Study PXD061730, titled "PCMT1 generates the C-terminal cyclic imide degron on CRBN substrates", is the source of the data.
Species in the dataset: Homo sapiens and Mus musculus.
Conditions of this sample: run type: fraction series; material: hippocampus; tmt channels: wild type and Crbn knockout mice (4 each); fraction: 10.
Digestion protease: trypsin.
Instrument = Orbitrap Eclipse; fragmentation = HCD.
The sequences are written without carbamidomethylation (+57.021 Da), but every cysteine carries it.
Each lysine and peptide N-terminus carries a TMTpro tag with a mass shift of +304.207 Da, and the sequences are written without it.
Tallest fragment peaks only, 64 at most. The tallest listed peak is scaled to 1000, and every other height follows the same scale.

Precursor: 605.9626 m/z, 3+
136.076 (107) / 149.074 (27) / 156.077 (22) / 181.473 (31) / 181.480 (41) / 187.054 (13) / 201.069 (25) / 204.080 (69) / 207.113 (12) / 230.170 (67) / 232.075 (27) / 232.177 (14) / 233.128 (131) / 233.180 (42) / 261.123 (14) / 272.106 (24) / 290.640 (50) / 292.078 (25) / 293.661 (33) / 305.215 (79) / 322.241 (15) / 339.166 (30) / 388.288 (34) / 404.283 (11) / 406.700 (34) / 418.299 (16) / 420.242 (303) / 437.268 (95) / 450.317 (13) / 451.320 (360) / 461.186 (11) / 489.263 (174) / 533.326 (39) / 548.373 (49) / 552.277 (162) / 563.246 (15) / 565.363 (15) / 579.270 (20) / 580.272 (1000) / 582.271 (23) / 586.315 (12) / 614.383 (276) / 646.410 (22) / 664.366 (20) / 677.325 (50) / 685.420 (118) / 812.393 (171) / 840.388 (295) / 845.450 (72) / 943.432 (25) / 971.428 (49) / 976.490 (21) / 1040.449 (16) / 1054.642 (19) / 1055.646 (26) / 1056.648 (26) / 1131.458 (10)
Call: DCPYMCAYK
Confidence: almost certain
Chemical formula: C67[13C]14H124N14[15N]4O22S3
Precursor mass error: +0.5 ppm
Intensity explained: 75%
Bonds covered: 8 of 8
Neutral mass: 1814.866 Da
Peaks accounted for:
immonium Y 136.076
int CA-CO 204.080
int CA 232.075
int PY-CO 233.128
int PY 261.123
int MC 292.078
intact tag 305.215
b1 420.242
y1 451.320
a2 552.277
b2 580.272
y2 614.383
b3 677.325
y3 685.420
a4 812.393
b4 840.388
y4 845.450
a5 943.432
b5 971.428
y5 976.490
b6 1131.458